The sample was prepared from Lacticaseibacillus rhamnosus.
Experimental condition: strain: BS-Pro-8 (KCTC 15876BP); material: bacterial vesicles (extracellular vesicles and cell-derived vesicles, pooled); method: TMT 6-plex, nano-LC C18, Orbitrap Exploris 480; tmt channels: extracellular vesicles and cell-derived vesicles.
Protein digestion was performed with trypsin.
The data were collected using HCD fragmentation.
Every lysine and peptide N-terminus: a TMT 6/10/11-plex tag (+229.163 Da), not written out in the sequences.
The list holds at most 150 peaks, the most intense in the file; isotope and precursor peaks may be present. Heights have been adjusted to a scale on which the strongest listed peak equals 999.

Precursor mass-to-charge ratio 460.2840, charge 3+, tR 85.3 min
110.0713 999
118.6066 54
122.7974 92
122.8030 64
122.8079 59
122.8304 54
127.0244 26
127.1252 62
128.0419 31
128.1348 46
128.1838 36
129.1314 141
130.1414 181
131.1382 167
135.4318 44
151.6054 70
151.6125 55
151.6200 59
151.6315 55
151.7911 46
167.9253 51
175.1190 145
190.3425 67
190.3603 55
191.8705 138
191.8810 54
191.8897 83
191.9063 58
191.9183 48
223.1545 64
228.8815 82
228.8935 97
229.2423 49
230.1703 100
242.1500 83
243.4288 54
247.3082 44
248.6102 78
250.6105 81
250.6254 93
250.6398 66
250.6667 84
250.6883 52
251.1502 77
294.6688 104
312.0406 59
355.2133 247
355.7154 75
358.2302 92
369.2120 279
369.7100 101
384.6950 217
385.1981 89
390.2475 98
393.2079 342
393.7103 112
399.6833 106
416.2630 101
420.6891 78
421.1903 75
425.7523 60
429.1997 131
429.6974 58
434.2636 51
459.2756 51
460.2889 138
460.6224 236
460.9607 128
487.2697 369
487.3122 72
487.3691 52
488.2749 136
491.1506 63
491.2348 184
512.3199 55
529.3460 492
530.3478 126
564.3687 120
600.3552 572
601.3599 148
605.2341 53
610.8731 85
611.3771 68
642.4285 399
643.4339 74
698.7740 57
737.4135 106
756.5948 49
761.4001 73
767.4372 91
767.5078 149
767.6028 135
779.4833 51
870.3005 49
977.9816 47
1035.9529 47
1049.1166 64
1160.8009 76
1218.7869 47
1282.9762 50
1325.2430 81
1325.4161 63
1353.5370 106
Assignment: QELHILQIR
Probability correct: 0.99
Mods: only the fixed ones
Theoretical neutral mass: 1377.8295 Da
Matched intensity: 46%
Bond coverage: 7 of 8
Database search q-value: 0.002
Termini: one end was not made by the enzyme
Stretches of unproven order: Q7-I8
Marked peaks:
immonium H 110.07
reporter ion 127.13
reporter ion 128.13
reporter ion 129.13
reporter ion 130.14
reporter ion 131.14
y1 175.12
int. LH-CO 223.15
intact tag 230.17
int. LQ 242.15
int. LH 251.15
b1 358.23
b4 2+ 369.21
b4 2+ 13C 369.71
y6 2+ 390.25
y3 416.26
b5 2+ 425.75
b2 487.27
b2 13C 488.27
y4-NH3 512.32
y4 529.35
y4 13C 530.35
b3 600.36
b3 13C 601.36
y5 642.43
y5 13C 643.43
b4 737.41
y6 779.48